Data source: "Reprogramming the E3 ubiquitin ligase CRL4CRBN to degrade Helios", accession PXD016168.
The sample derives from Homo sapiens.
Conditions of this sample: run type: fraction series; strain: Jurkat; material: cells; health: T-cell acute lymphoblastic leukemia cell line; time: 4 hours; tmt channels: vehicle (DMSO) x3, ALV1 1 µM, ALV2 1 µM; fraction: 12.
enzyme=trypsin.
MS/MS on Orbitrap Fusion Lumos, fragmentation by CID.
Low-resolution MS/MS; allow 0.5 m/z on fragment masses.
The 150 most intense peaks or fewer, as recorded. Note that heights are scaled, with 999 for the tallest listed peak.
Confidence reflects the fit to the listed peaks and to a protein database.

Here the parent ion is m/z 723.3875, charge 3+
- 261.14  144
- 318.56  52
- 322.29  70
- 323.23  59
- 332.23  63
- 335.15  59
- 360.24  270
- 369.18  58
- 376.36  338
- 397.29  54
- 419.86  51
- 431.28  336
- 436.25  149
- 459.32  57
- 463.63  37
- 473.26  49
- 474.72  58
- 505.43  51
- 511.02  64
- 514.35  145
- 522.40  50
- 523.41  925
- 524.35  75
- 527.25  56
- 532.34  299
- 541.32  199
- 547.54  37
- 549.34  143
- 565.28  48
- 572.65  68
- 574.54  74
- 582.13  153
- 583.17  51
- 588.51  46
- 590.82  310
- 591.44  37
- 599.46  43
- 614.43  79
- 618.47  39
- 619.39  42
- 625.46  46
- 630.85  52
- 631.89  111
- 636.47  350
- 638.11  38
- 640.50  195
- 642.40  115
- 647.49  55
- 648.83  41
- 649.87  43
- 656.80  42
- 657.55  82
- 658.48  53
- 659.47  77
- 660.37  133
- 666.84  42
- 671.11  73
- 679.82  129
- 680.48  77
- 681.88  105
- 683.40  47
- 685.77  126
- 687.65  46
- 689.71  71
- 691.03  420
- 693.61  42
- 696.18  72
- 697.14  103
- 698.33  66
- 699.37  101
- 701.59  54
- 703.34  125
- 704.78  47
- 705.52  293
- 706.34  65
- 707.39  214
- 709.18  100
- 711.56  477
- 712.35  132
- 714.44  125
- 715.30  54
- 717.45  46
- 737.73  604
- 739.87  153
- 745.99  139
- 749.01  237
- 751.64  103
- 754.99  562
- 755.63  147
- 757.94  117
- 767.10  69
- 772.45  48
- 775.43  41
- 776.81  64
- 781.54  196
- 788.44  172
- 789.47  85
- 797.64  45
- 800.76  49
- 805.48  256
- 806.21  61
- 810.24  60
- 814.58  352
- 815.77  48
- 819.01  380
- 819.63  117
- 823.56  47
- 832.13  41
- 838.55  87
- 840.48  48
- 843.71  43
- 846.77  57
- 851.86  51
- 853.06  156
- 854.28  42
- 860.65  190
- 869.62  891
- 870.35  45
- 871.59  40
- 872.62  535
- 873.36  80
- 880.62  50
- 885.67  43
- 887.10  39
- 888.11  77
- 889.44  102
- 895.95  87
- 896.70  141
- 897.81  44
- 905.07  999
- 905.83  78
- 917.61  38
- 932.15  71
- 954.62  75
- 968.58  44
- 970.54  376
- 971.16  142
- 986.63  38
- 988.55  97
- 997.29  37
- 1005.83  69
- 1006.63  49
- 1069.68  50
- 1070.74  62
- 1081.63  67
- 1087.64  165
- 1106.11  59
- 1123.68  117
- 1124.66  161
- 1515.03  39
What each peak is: 261.14 -> b2; 332.23 -> a3; 360.24 -> b3; 376.36 -> y1; 431.28 -> b4; 436.25 -> b9-H2O^2; 514.35 -> b5-H2O; 523.41 -> y2; 524.35 -> y2+i; 532.34 -> b5; 541.32 -> y7^2; 590.82 -> y8^2; 618.47 -> y3-H2O; 619.39 -> y3-NH3; 636.47 -> y3; 640.50 -> y9^2; 642.40 -> b6-H2O; 660.37 -> b6; 691.03 -> y10^2; 699.37 -> b7-H2O; 707.39 -> b14-H2O^2; 745.99 -> y12-H2O^2; 754.99 -> y12^2; 757.94 -> b15-H2O^2; 788.44 -> b8; 789.47 -> b8+i; 814.58 -> b16-H2O^2; 819.01 -> y13^2; 838.55 -> y5; 860.65 -> y14-H2O^2; 869.62 -> y14^2; 889.44 -> b9; 905.07 -> y15^2; 954.62 -> y16^2; 970.54 -> b10-H2O; 988.55 -> b10; 1069.68 -> b11-H2O; 1081.63 -> y7; 1087.64 -> b11
Candidate: [Acetyl]-AFVATQGATVVDQTTLM[Oxidation]K[TMT6plex]
Posterior probability: 0.99
Molecular formula: C92[13C]4H159N22[15N]O31S
Theoretical neutral mass: 2167.1398 Da
Precursor error: +0.4 ppm
Intensity explained: 50%
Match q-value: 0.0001
Species: Homo sapiens
Observed mass: 2167.141 Da